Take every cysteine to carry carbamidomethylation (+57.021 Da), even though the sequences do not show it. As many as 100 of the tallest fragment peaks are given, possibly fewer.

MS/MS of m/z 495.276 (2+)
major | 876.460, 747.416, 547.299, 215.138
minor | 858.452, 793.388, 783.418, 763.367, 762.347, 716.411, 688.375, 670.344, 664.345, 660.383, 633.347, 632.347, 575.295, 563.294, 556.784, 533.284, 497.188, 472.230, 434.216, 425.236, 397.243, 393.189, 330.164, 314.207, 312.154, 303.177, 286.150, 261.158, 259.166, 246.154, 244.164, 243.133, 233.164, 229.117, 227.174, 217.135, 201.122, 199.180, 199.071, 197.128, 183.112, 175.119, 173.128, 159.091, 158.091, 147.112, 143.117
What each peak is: 175.119 [y1 +R]; 303.177 [y2 +Q]; 434.216 [y3 +M]; 547.299 [y4 +L]; 660.383 [y5 +L]; 747.416 [y6 +S]; 876.460 [y7 +E]; 243.133 [b2 +LE]; 330.164 [b3 +S]; 158.091 [y1-17]; 286.150 [y2-17]; 858.452 [y7-18]; 312.154 [b3-18]; 425.236 [b4-18]; 215.138 [a2]; 173.128 [internal SL-28]; 183.112 [internal SL-18]; 199.180 [internal LL-28]; 201.122 [internal SL]; 227.174 [internal LL]; 314.207 [internal SLL]
Assignment: LESLLMQR [99%]
PTMs: none
Molecular formula: C42H76N12O13S
Theoretical neutral mass: 988.5376 Da
Explained intensity: 81%
Cleavages seen: 7 of 7
From protein: Rho family-interacting cell polarization regulator 1 (RIPOR1, Q6ZS17)
Organism: Homo sapiens
Residues the ladder does not order: none

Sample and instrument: Species sampled: Homo sapiens. Observational proteomic study comparing podocyte proteins in laser-microdissected glomeruli from kidney biopsies of adults with minimal change disease and primary focal segmental glomerulosclerosis against membranous nephropathy (proteinuric control) and time-zero kidney transplant biopsies (nonproteinuric control). Each case was processed and analysed separately by label-free LC-MS/MS. Recorded for this sample: material: kidney glomeruli (laser-microdissected, FFPE biopsy); clinical group: membranous nephropathy. Digestion: trypsin. Spectra were acquired on Q Exactive.